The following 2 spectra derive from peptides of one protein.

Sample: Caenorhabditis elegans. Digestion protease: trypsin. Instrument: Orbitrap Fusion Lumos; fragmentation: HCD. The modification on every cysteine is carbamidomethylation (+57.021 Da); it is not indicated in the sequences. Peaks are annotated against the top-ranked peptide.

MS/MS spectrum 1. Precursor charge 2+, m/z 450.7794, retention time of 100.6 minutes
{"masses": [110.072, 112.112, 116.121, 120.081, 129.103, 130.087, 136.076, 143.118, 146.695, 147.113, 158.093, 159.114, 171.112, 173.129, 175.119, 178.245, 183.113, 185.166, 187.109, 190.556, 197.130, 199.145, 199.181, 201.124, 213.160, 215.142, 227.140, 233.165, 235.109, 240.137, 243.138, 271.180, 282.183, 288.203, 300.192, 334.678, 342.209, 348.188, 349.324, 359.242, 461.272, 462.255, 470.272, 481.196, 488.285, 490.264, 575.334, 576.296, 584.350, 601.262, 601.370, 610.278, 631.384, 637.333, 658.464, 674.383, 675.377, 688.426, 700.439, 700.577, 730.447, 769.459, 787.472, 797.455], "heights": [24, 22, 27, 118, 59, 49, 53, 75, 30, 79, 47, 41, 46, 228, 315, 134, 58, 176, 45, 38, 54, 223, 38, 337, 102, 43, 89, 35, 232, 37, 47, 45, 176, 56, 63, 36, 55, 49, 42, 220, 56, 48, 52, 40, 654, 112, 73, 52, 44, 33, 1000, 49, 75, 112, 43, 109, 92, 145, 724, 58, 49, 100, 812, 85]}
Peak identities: y1 (175.119) | y2 (288.203) | y3 (359.242) | y4 (488.285) | y5 (601.370) | y6 (700.439) | y7 (787.472) | b2 (201.124) | b3 (300.192) | y1-NH3 (158.093) | y2-NH3 (271.180) | y4-H2O (470.272) | y7-H2O (769.459) | b2-H2O (183.113) | b3-H2O (282.183) | a2 (173.129) | int. SV-CO (159.114) | int. VL-CO (185.166) | int. SV (187.109) | int. VL (213.160)
What it could be:
- LSVLEAIR (prob. 0.99)

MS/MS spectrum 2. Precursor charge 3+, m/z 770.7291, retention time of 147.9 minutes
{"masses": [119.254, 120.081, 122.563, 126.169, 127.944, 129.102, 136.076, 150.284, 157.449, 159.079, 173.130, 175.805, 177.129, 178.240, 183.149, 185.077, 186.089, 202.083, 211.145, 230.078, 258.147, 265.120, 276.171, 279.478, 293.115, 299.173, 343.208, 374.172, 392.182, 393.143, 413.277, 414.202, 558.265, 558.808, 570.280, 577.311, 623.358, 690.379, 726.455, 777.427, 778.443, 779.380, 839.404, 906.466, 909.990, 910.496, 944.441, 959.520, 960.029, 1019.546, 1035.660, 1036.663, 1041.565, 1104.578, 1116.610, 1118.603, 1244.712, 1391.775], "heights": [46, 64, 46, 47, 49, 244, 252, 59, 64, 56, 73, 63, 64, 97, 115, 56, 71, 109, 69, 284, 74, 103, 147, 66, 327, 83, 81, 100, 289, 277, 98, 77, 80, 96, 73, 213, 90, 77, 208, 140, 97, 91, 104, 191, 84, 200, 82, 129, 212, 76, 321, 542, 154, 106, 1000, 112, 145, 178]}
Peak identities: y3 (343.208) | y5 (577.311) | y7 (777.427) | y8 (906.466) | y9 (1019.546) | y10 (1116.610) | y10++ (558.808) | y11 (1244.712) | y12 (1391.775) | y16++ (909.990) | y17++ (959.520) | b2 (230.078) | b3 (393.143) | a2 (202.083) | int. NAL (299.173) | int. YVE-H2O (374.172) | int. YVE (392.182) | int. VENA (414.202) | imm F (120.081) | imm Y (136.076) | y17++ isotope (960.029)
What it could be:
- NDYVENALFKPIESISFPAR (prob. 0.99)

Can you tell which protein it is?
Ribosomal RNA-processing protein 12-like conserved domain-containing protein (CELE_Y46E12BL.2, Q965N8).

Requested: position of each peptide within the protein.
LSVLEAIR (702-709), NDYVENALFKPIESISFPAR (809-828).

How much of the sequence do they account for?
28 of 1334 amino acid residues (2%).